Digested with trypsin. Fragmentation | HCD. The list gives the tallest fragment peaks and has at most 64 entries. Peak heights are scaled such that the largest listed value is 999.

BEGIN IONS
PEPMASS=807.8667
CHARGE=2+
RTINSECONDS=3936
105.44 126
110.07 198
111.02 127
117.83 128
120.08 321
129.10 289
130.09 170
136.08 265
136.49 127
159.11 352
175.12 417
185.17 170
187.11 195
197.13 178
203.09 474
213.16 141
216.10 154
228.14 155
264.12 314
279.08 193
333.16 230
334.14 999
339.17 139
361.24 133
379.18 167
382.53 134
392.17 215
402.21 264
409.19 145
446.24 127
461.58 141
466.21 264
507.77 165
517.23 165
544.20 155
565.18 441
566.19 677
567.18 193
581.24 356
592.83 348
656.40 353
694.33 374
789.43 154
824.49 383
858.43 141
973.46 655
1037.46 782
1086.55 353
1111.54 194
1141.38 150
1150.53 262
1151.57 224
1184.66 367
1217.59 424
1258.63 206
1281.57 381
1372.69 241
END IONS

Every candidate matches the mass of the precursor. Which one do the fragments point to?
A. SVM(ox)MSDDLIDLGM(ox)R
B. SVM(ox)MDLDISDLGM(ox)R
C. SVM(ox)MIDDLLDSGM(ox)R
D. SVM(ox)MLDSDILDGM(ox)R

SVM(ox)MIDDLLDSGM(ox)R, labeled C.

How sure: confident, 99%
Assigned peaks:
a2+ 159.11
y1+ 175.12
b2+ 187.11
b3+ 334.14
y3+ 379.18
internal M(ox)MI 392.17
y4-CH4SO+ 402.21
y4+ 466.21
y5+ 581.24
y6+ 694.33
y9-CH4SO+ 973.46
y9+ 1037.46
y10-CH4SO+ 1086.55
y10+ 1150.53
y11-CH4SO+ 1217.59
y11+ 1281.57